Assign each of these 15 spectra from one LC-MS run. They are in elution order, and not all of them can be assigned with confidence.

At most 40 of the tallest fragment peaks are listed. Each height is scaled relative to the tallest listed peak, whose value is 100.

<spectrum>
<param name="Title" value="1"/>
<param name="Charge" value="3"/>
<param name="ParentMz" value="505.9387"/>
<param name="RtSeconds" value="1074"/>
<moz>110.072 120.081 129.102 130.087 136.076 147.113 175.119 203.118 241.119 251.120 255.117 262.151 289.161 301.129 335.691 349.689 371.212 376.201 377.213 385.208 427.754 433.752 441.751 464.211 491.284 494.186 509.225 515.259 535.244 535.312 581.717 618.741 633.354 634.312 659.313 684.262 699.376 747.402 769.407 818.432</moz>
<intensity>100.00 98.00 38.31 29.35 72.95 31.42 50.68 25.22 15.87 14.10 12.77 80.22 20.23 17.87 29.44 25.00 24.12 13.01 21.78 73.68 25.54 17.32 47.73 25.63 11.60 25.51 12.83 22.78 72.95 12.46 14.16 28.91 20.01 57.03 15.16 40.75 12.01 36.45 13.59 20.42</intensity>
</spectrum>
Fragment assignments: {"110.072": "immonium H", "262.151": "y2", "385.208": "b6(2+)", "136.076": "immonium Y", "535.244": "y5", "634.312": "y6", "175.119": "y1", "441.751": "b7(2+)", "747.402": "y7", "464.211": "y4", "349.689": "b5(2+)", "818.432": "y8", "301.129": "internal HY", "769.407": "b6", "376.201": "b6-H2O(2+)", "535.312": "b4", "491.284": "b8(2+)"}
Candidate: KRP(+15.99)HYAIVASDSR (confidence 0.65) or KRPH(+15.99)YAIVASDSR (confidence 0.05)

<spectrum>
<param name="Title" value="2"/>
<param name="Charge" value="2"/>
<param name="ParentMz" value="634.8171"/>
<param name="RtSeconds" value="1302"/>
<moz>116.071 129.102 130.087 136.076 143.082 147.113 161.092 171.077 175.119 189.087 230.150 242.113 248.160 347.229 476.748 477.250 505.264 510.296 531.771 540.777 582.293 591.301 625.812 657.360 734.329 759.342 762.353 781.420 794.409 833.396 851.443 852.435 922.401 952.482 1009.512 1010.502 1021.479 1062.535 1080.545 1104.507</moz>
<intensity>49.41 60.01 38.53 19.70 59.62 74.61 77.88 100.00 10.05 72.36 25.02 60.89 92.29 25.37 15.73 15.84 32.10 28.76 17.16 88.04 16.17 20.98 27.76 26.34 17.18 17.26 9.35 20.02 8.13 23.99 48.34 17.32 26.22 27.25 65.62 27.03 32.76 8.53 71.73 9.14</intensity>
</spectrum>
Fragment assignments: {"171.077": "b2-H2O", "248.160": "y2", "540.777": "y10(2+)", "161.092": "a2", "147.113": "y1", "189.087": "b2", "1080.545": "y10", "1009.512": "y9", "242.113": "b3-H2O", "129.102": "y1-H2O", "851.443": "y7", "130.087": "y1-NH3", "1021.479": "b10", "505.264": "y9(2+)", "510.296": "y4", "625.812": "parent-H2O(2+)", "952.482": "y8", "657.360": "y5", "922.401": "b9", "347.229": "y3", "230.150": "y2-H2O", "591.301": "y11(2+)", "136.076": "immonium Y", "759.342": "b8", "531.771": "y10-H2O(2+)", "582.293": "y11-H2O(2+)", "477.250": "y8(2+)+i", "476.748": "y8(2+)", "1104.507": "b11-H2O", "1062.535": "y10-H2O"}
Candidate: STAGTGHFYVTK (confidence 0.99)
Formula: C57H85N15O18; Peptide ends: one end was not made by the enzyme; Order not shown by the fragments: G6-H7

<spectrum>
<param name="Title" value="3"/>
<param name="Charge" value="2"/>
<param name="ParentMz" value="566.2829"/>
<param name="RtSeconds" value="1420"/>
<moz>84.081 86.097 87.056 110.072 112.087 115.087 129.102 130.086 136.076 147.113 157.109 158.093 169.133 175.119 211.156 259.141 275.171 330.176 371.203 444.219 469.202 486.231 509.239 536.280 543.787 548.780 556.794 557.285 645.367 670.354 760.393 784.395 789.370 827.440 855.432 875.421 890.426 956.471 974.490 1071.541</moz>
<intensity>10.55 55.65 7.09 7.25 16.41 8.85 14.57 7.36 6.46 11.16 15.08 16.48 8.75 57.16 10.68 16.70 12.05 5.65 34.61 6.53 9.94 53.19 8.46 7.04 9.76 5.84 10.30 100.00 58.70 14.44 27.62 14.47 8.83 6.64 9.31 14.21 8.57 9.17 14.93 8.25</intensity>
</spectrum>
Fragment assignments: {"557.285": "parent-H2O(2+)", "86.097": "immonium L/I", "129.102": "y1-H2O", "275.171": "y2", "147.113": "y1", "84.081": "immonium K-NH3", "789.370": "y7", "890.426": "y8", "130.086": "y1-NH3", "87.056": "immonium N"}
Candidate: AGLTGLNDN(+0.98)QK (confidence 0.30) or AGLTGLN(+0.98)DNQK (confidence 0.30)

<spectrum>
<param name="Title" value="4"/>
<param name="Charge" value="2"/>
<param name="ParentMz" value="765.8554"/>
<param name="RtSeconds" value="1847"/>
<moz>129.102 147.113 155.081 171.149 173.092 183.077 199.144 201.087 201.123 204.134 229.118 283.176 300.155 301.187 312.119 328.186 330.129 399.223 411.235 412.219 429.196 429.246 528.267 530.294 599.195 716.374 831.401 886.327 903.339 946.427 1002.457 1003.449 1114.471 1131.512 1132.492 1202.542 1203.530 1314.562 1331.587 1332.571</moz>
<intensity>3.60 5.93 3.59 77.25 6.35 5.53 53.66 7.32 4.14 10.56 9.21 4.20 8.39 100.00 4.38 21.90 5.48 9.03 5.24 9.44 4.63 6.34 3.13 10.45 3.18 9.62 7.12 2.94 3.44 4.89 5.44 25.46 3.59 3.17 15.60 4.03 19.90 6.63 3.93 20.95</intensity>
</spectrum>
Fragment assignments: {"301.187": "y3", "171.149": "a2", "199.144": "b2", "1003.449": "y9", "328.186": "b3", "1332.571": "y12", "1203.530": "y11", "1132.492": "y10", "204.134": "y2", "530.294": "y5", "716.374": "y6", "412.219": "y4-NH3", "229.118": "internal VE", "399.223": "b4", "300.155": "internal VEA", "201.087": "internal EA", "831.401": "y7", "1314.562": "y12-H2O", "173.092": "internal EA-CO", "429.246": "y4", "147.113": "y1", "183.077": "internal EA-H2O", "330.129": "internal EAE", "411.235": "y4-H2O", "946.427": "y8", "429.196": "internal VEAE", "312.119": "internal EAE-H2O", "283.176": "y3-H2O", "201.123": "internal VE-CO", "129.102": "y1-H2O", "155.081": "internal PG", "1114.471": "y10-H2O", "528.267": "b5"}
Candidate: VVEAEGDN(+0.98)WTQPGK (confidence 0.99)
Formula: C66H99N17O25; Order not shown by the fragments: none

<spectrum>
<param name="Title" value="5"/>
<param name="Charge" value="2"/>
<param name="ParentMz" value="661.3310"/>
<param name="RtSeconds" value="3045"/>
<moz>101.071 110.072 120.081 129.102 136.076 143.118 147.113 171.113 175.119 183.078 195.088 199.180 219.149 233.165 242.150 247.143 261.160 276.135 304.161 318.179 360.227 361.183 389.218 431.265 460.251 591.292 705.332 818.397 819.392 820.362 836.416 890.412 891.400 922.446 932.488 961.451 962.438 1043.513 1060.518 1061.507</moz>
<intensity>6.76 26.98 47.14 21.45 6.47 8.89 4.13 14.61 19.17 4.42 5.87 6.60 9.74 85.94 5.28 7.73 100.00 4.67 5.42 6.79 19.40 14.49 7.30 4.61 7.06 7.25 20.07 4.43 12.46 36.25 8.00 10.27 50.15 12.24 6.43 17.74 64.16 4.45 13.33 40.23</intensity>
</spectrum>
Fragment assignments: {"261.160": "b2", "233.165": "a2", "962.438": "y9", "891.400": "y8", "120.081": "immonium F", "1061.507": "y10", "820.362": "y7", "705.332": "y6", "360.227": "b3", "175.119": "y1", "171.113": "internal VA", "361.183": "y3", "219.149": "internal FV-CO", "143.118": "internal VA-CO", "247.143": "internal FV", "389.218": "internal FVAA", "591.292": "y5", "460.251": "y4", "318.179": "internal FVA", "304.161": "y2", "242.150": "internal VAA", "431.265": "b4"}
Candidate: LFVAAN(+0.98)NMVGER (confidence 0.95)
Formula: C57H92N16O18S; Order not shown by the fragments: L1-F2

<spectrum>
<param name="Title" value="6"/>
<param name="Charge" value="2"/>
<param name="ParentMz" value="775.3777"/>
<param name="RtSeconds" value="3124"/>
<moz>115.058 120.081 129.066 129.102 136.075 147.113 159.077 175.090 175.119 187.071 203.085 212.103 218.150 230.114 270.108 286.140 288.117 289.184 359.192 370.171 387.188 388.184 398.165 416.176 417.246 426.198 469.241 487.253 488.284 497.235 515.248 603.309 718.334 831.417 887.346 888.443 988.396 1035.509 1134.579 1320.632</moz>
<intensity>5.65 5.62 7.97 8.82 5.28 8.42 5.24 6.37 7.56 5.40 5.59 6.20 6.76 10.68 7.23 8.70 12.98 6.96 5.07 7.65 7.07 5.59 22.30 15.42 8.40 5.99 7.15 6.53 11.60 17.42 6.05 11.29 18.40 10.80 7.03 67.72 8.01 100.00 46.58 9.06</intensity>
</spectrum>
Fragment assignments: {"1035.509": "y10", "888.443": "y9", "1134.579": "y11", "398.165": "b5-H2O", "718.334": "y7", "497.235": "b6-H2O", "416.176": "b5", "288.117": "internal ATN(+0.98)", "488.284": "y5", "603.309": "y6", "831.417": "y8", "230.114": "b3", "1320.632": "y13", "129.102": "y1-H2O", "286.140": "internal N(+0.98)AV", "147.113": "y1", "417.246": "y4", "129.066": "b2", "270.108": "internal ATN(+0.98)-H2O", "387.188": "internal TN(+0.98)AV", "289.184": "y3", "218.150": "y2", "487.253": "a6", "212.103": "b3-H2O", "515.248": "b6", "120.081": "immonium F", "388.184": "a5", "187.071": "internal N(+0.98)A", "159.077": "internal N(+0.98)A-CO"}
Candidate: GATN(+0.98)AVFGLDDAQAAK (confidence 0.98)
Formula: C66H104N18O25; Order not shown by the fragments: G1-A2, N4-A5

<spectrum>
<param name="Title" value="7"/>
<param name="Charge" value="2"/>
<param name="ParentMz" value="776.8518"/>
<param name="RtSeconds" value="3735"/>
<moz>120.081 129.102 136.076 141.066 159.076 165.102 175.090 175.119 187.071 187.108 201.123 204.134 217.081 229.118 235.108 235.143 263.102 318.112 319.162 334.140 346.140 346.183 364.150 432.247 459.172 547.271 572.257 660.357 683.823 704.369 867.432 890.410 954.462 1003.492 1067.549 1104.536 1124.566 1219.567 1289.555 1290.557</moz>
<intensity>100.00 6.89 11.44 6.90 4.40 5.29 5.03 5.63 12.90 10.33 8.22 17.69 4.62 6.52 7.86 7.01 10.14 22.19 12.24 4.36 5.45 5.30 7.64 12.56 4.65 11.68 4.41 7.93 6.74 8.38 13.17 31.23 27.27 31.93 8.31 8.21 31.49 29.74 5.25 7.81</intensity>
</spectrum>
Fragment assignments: {"120.081": "immonium F", "1003.492": "y9", "890.410": "y8", "1219.567": "y11", "204.134": "y2", "187.071": "b2", "432.247": "y4", "319.162": "y3", "547.271": "y5", "187.108": "y2-NH3", "263.102": "internal DF", "201.123": "internal ID-CO", "1104.536": "y10", "660.357": "y6", "235.108": "internal DF-CO", "364.150": "internal FN(+0.98)T", "129.102": "y1-H2O", "683.823": "y12(2+)", "229.118": "internal ID", "346.140": "internal FN(+0.98)T-H2O", "459.172": "internal DDLD", "217.081": "internal N(+0.98)T", "159.076": "a2", "334.140": "b3"}
Candidate: ADFN(+0.98)TIDDLDLDGK (confidence 0.99)
Formula: C66H101N15O28; Order not shown by the fragments: A1-D2, G13-K14

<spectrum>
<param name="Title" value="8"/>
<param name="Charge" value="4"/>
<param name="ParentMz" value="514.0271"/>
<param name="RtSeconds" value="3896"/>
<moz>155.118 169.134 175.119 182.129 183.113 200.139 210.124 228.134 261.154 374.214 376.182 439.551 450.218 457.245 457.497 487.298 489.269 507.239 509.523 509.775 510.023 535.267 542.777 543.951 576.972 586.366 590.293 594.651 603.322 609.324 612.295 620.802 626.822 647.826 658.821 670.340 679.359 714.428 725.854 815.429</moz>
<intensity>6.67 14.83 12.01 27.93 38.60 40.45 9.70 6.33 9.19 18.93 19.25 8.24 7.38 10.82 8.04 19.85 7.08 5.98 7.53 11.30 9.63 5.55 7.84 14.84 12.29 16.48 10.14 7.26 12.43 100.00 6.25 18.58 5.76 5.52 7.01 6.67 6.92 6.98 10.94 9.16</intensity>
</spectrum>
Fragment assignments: {"609.324": "y16(3+)", "200.139": "a2", "487.298": "y4", "374.214": "y3", "620.802": "b11(2+)", "586.366": "y5", "543.951": "y14(3+)", "576.972": "y15(3+)", "175.119": "y1", "509.775": "parent-NH3(4+)", "725.854": "b13-NH3(2+)", "457.245": "y16(4+)", "590.293": "y10(2+)", "210.124": "b2-H2O", "510.023": "parent-NH3(4+)+i", "815.429": "y14(2+)", "439.551": "y11(3+)", "457.497": "y16(4+)+i", "509.523": "parent-H2O(4+)", "658.821": "y11(2+)", "714.428": "y6", "670.340": "b12(2+)", "228.134": "b2", "612.295": "b11-NH3(2+)"}
Candidate: QVPVTVLHVDNVQVIAQR, carrying a calcium ion in place of two protons (+37.947 Da) at an undetermined site (confidence 0.90)

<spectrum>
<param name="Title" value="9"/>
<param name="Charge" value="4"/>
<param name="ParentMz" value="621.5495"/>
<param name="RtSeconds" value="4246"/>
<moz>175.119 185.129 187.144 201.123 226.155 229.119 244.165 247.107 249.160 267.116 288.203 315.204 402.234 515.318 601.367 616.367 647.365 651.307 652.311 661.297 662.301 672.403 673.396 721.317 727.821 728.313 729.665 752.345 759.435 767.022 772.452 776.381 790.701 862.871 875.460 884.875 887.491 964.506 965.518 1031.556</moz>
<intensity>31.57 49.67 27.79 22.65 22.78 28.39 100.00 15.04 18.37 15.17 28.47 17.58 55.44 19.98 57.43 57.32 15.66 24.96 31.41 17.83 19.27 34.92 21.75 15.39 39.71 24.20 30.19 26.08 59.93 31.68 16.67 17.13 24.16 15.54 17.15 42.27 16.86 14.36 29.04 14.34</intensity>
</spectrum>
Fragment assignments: {"244.165": "y2", "616.367": "y6", "402.234": "y4", "185.129": "b2", "884.875": "b16(2+)", "767.022": "y21(3+)", "790.701": "y22(3+)", "226.155": "y2-H2O", "515.318": "y5", "249.160": "y5-H2O(2+)", "315.204": "y3", "772.452": "y8"}
Candidate: LALGYSHDVNFETPEGVTISAPK with a calcium ion in place of two protons (+37.947 Da); the site is not settled (confidence 0.40)

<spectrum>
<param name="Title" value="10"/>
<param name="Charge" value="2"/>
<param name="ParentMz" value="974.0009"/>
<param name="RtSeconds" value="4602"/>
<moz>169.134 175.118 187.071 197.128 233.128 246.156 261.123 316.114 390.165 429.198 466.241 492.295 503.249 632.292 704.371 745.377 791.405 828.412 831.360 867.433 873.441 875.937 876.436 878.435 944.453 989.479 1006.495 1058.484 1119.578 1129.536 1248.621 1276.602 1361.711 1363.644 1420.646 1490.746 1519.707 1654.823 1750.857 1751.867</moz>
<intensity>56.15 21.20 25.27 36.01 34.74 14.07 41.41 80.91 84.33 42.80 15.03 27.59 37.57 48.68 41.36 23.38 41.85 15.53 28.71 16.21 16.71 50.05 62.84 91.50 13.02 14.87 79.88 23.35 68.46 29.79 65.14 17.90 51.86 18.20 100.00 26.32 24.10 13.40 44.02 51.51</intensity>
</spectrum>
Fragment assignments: {"878.435": "y8", "390.165": "internal PYE", "1006.495": "y9", "1119.578": "y10", "1248.621": "y11", "876.436": "y15(2+)+i", "169.134": "a2", "1361.711": "y12", "1751.867": "y15+i", "875.937": "y15(2+)", "632.292": "internal PYELE", "1750.857": "y15", "791.405": "y7", "261.123": "internal PY", "704.371": "y6", "503.249": "internal PYEL", "197.128": "b2", "233.128": "internal PY-CO", "492.295": "y4", "1490.746": "y13", "745.377": "internal PYELEL", "175.118": "y1", "828.412": "b7", "246.156": "y2"}
Candidate: PVPYELELQSSPDFVAR (confidence 0.99)
Formula: C89H135N21O28; Order not shown by the fragments: P1-V2, P3-Y4, P12-D13, F14-V15

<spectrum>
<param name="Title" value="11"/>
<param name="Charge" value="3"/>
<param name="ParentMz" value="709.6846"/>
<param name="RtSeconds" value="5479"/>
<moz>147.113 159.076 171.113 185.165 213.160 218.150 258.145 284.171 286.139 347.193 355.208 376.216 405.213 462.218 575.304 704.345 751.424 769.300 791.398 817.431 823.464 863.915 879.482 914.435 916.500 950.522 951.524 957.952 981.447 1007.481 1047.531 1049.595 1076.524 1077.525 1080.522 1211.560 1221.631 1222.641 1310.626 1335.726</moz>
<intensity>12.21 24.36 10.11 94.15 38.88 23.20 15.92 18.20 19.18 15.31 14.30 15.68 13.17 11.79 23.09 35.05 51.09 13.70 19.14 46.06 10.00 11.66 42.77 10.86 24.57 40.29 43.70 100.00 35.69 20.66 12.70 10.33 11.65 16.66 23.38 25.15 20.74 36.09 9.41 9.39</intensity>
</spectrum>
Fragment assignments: {"957.952": "y17(2+)", "185.165": "a2", "817.431": "y7", "213.160": "b2", "981.447": "b9", "704.345": "y6", "1211.560": "b11", "916.500": "y8", "1080.522": "b10", "218.150": "y2", "575.304": "y5", "1007.481": "y18(2+)", "347.193": "y3", "1047.531": "y9", "147.113": "y1", "462.218": "y4", "863.915": "y15(2+)", "914.435": "y16(2+)", "1310.626": "b12"}
Candidate: IVSTSQEVDVMVLEIDEAK + a sodium ion in place of a proton (+21.982 Da) (site open) (confidence 0.90)

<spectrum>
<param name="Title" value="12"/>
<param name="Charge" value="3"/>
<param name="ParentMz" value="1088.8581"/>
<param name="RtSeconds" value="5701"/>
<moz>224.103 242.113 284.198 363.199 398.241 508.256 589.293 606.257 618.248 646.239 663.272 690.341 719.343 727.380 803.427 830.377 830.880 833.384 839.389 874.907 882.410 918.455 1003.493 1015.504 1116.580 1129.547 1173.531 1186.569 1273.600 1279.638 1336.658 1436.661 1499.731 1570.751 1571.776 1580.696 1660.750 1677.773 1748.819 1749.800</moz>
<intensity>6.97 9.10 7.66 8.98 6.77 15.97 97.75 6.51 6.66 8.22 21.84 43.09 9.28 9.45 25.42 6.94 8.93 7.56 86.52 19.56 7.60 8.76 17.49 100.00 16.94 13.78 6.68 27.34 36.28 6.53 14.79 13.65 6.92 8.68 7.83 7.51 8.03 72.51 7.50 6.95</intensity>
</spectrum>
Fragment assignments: {"1015.504": "y9", "589.293": "y5", "690.341": "y6", "1273.600": "y12", "1186.569": "y11", "803.427": "y7", "1003.493": "b9", "1116.580": "b10", "508.256": "y9(2+)", "1336.658": "b12", "1129.547": "y10", "1436.661": "y13", "727.380": "b7", "719.343": "internal PTMFEL", "242.113": "internal AP(+15.99)G", "363.199": "y3", "918.455": "y8", "1570.751": "b14", "284.198": "b3", "1499.731": "b13", "398.241": "b4", "1279.638": "b11", "606.257": "internal PTMFE"}
Candidate: AIVNPTMFELYGYAP(+15.99)GSYSGNPDLTPETSR with an M+1 precursor (confidence 0.90)
Formula: C145H215N35O49S; Order not shown by the fragments: A1-V3, P5-M7, F8-E9, P15-S17, P26-E27, T28-R30

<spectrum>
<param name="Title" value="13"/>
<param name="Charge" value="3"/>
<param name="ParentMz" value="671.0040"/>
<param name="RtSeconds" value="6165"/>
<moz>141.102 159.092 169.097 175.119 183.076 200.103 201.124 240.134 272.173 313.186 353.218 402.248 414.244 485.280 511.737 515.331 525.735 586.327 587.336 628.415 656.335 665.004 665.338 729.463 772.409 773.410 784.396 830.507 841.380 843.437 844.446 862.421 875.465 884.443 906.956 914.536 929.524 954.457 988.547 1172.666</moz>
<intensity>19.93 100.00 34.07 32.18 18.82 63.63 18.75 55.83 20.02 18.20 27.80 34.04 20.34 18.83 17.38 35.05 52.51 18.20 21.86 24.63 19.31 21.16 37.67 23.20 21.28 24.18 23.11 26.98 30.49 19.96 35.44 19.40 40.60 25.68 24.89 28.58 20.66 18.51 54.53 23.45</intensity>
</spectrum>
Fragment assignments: {"200.103": "b2", "665.338": "parent-NH3(3+)", "515.331": "y5", "402.248": "y4", "175.119": "y1", "830.507": "y8", "628.415": "y6", "729.463": "y7", "784.396": "y15(2+)", "665.004": "parent-H2O(3+)", "183.076": "b2-NH3", "313.186": "b3"}
Candidate: AQLMGLTAPEMTTLIGGLR plus a calcium ion in place of two protons (+37.947 Da), site not determined (confidence 0.90)

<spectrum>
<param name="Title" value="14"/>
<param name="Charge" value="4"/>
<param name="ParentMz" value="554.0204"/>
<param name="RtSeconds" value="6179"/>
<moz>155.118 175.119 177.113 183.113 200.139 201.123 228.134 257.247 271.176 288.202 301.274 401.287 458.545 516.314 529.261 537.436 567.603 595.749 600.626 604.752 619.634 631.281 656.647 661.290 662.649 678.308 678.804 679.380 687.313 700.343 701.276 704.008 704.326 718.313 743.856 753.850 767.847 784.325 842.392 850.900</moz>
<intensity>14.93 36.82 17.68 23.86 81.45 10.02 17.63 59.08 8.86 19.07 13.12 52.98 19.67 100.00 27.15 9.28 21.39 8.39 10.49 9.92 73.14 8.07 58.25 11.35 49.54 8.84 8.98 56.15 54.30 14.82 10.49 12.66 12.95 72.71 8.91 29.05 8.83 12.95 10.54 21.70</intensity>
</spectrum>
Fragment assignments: none made
Candidate: no confident match

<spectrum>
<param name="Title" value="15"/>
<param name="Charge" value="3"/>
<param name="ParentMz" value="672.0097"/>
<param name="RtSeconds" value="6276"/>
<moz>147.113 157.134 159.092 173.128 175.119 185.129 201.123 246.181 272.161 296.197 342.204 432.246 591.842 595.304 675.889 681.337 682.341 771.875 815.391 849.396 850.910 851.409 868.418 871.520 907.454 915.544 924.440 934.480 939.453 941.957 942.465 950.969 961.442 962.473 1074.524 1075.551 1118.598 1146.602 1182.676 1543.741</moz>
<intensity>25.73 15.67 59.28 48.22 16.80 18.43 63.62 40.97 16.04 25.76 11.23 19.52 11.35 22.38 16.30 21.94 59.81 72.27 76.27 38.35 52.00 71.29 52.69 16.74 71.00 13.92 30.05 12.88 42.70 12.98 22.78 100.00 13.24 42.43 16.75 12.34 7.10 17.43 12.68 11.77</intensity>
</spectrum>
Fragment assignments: {"950.969": "y17(2+)", "815.391": "y14(2+)", "771.875": "y13(2+)", "851.409": "y15(2+)+i", "907.454": "y16(2+)", "201.123": "b2", "682.341": "y6", "159.092": "immonium W", "868.418": "y7", "850.910": "y15(2+)", "173.128": "a2", "939.453": "y8", "962.473": "b9", "246.181": "y2", "849.396": "b8", "296.197": "b3-H2O", "147.113": "y1", "942.465": "y17-H2O(2+)+i", "595.304": "y5", "432.246": "y4", "185.129": "internal LA", "1146.602": "b11", "272.161": "internal SLA", "157.134": "internal LA-CO", "941.957": "y17-H2O(2+)", "934.480": "a9"}
Candidate: ISLASPEEILAWSYGEVK, carrying a sodium ion in place of a proton (+21.982 Da) at an undetermined site (confidence 0.90)

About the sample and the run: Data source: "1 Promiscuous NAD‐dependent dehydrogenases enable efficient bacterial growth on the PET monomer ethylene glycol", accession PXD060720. Source species: Paracoccus denitrificans SD1. Recorded for this sample: material: cells. enzyme=trypsin. Setup: Orbitrap Exploris 480, HCD.